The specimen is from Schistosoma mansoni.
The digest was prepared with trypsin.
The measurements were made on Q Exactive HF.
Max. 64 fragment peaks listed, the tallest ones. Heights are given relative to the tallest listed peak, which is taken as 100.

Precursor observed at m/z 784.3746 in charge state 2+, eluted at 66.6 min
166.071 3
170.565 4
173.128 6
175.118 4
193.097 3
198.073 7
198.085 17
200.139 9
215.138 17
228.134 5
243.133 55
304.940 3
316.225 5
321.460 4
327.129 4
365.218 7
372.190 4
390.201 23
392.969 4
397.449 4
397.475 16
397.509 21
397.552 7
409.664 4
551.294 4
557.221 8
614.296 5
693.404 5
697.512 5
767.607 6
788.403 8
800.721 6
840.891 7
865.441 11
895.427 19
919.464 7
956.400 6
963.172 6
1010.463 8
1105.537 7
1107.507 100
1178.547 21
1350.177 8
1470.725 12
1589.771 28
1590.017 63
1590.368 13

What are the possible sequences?
LEFAPDGTGEWAFK 99%

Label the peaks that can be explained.
y3	365.218
y4	551.294
y8	895.427
y9	1010.463
y10	1107.507
y11	1178.547
b2	243.133
b3	390.201
b3-H2O	372.190
a2	215.138
int(PDGTGE)	557.221

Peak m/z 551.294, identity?
m/z 551.294 is y4: the last 4 residues (WAFK), charge 1+.

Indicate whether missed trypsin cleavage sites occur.
Missed cleavages: none.

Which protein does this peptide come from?
Fascin, putative (C4QKQ7), residues 93 to 106.